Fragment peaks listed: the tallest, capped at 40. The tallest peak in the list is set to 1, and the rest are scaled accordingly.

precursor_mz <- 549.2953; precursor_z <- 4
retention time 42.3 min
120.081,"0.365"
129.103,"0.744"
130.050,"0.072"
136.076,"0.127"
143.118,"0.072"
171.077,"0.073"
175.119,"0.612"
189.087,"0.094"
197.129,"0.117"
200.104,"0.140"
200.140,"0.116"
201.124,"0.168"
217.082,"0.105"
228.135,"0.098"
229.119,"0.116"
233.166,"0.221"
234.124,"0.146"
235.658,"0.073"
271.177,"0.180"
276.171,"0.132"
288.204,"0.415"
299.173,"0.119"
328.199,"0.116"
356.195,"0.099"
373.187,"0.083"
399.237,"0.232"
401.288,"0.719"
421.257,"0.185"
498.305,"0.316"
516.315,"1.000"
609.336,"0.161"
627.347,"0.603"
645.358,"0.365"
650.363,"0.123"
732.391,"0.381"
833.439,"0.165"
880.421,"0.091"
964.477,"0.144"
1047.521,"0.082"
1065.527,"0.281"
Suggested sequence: AKGAAVEINFKTMTSEDLLR
Confidence in the match: 0.98
Mods: none; Mass error: +2.6 ppm; Matched intensity: 77%; Bond coverage: 14 of 19; Organism: Homo sapiens; Neutral mass: 2193.152 Da; Order taken from the database: A1-K2, G3-A4, I8-K11
Identified fragments: 175.119: y1; 288.204: y2; 401.288: y3; 516.315: y4; 645.358: y5; 732.391: y6; 833.439: y7; 964.477: y8; 1065.527: y9; 200.140: b2; 328.199: b4; 399.237: b5; 498.305: b6; 627.347: b7; 271.177: y2-NH3; 1047.521: y9-H2O; 609.336: b7-H2O; 171.077: int TS-H2O; 189.087: int TS; 200.104: int GAA; 201.124: int VE-CO; 217.082: int SE; 228.135: int IN; 229.119: int VE; 276.171: int FK; 299.173: int GAAV; 120.081: imm. F

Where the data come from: The sample analysed here came from Homo sapiens. Proteolysis: trypsin. Fragmentation = HCD.